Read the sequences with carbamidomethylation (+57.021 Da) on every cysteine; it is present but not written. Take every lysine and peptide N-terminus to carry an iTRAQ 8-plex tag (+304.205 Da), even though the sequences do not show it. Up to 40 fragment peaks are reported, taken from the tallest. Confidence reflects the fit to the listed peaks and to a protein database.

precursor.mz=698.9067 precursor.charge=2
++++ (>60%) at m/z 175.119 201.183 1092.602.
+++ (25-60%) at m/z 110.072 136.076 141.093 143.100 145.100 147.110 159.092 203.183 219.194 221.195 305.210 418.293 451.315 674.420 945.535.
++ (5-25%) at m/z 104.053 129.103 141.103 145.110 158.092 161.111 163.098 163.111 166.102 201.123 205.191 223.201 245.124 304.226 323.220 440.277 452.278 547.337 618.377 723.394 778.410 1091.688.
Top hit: FGVDLSLVSR
ID confidence: probable
Not ruled out: none
Formula: C56[13C]7H105N16[15N]O18
Precursor error: -2.9 ppm
Neutral mass: 1395.799 Da
Order taken from the database: G2-D4, L5-S9
Peaks accounted for: y(1)-17 at 158.092, y(1) at 175.119, y(2)-17 at 245.124, tag ion at 305.210, b(1) at 452.278, y(6) at 674.420, b(4) at 723.394, y(9) at 945.535

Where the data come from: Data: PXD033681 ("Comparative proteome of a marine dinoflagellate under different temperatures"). The sample material stems from Prorocentrum donghaiense. For digestion, trypsin was used. Mass spectrometer: Q Exactive. Fragmentation method: HCD.